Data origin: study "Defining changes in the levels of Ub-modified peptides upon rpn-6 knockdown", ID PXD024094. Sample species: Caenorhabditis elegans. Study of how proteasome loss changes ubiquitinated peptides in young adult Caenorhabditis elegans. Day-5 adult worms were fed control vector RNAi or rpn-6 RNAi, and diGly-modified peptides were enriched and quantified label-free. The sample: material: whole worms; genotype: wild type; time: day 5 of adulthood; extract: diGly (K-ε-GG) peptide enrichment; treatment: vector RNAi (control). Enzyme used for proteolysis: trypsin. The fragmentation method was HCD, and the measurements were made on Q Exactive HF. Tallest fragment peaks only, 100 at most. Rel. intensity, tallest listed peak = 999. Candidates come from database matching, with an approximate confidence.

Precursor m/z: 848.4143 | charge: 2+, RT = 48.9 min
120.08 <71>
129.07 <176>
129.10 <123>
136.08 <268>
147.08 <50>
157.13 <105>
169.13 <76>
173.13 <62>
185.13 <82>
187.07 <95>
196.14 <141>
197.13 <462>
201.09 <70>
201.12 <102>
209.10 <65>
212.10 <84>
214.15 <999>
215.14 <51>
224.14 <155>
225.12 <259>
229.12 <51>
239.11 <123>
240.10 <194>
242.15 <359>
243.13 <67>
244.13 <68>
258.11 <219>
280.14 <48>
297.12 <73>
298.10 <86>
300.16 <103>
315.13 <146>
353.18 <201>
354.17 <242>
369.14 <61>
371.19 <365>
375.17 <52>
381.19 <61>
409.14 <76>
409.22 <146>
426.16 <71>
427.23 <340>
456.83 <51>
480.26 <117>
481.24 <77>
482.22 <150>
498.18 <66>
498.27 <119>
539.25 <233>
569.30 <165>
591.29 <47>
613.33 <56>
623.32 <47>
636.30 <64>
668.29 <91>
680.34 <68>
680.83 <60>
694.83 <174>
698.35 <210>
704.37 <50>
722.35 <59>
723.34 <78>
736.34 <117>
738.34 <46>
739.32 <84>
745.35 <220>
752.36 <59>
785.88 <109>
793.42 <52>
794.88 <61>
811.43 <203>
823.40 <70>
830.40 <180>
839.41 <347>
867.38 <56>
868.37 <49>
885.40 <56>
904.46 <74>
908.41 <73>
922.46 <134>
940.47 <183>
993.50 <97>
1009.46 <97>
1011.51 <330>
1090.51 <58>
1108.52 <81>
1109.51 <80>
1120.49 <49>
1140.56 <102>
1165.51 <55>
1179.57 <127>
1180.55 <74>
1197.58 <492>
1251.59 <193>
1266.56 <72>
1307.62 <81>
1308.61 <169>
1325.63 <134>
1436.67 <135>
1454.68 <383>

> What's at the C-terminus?
Alanine, written A.

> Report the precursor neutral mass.
1694.814 Da = 2 × (m/z − 1.00728).

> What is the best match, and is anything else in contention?
1. QIEQGEAELEAAHTVA - 99%

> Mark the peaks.
214.15 (a2), 1197.58 (y12), 1454.68 (y14), 371.19 (b3), 242.15 (b2), 839.41 (precursor-H2O++), 427.23 (y4), 1011.51 (y10), 225.12 (b2-NH3), 354.17 (b3-NH3), 539.25 (b5-NH3), 745.35 (b14-H2O++), 258.11 (EQ internal), 698.35 (y7), 811.43 (y8), 353.18 (b3-H2O), 240.10 (EQ-H2O internal), 1251.59 (b12-H2O), 940.47 (y9), 694.83 (b13-H2O++), 1308.61 (y13-NH3), 569.30 (y6), 224.14 (b2-H2O), 482.22 (b4-NH3), 315.13 (EQG internal), 409.22 (y4-H2O), 1436.67 (y14-H2O), 1325.63 (y13), 922.46 (y9-H2O), 1179.57 (y12-H2O), 239.11 (HT internal), 498.27 (y5), 480.26 (y5-H2O), 1140.56 (y11), 201.12 (TV internal), 993.50 (y10-H2O), 187.07 (GE internal), 668.29 (b6-NH3), 739.32 (b7-NH3), 1307.62 (y13-H2O), 1109.51 (b10-H2O), 481.24 (b4-H2O), 1180.55 (b11-H2O), 297.12 (EQG-H2O internal), 201.09 (EA internal), 680.34 (y7-H2O), 243.13 (IE internal), 209.10 (AH internal), 173.13 (TV-CO internal), 794.88 (b15-H2O++), 381.19 (AAHT internal), 867.38 (b8-H2O), 885.40 (b8), 793.42 (y8-H2O), 215.14 (IE-CO internal), 868.37 (b8-NH3), 280.14 (AAH internal), 738.34 (b7-H2O)

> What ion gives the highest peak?
The m/z 214.15 peak is a2, meaning the first 2 residues (QI), charge 1+, minus CO.